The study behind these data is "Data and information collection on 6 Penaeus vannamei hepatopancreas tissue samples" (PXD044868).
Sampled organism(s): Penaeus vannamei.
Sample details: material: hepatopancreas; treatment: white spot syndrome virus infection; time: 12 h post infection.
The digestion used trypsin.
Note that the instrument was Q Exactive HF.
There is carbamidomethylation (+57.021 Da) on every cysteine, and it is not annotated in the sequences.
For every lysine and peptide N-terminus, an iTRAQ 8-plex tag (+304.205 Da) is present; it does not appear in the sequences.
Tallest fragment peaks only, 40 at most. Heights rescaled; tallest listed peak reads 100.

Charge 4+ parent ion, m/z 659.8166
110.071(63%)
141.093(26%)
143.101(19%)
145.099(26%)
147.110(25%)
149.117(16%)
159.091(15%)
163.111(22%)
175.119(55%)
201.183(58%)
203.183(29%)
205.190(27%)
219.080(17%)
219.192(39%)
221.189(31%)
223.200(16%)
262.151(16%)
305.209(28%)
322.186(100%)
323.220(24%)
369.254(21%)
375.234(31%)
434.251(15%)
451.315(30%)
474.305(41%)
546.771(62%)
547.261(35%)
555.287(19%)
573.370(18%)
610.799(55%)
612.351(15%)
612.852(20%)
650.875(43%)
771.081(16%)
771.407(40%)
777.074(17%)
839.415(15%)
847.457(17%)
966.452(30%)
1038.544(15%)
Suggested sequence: RGDWGTDQPDGGNENCVVLSR
Posterior probability: 0.90
Modifications: only the fixed ones
Molecular formula: C101[13C]7H170N35[15N]O39S
Theoretical neutral mass: 2635.2352 Da
Precursor mass error: +0.8 ppm
Intensity explained: 24%
Backbone bonds with an ion: 7 of 20
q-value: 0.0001
Peptide ends: one end was not made by the enzyme
Interpreted peaks:
y(1): 175.12
y(2): 262.15
y(3): 375.23
y(4): 474.31
y(5): 573.37
b(7)^2: 546.77
b(8)^2: 610.80
Imm-W: 159.09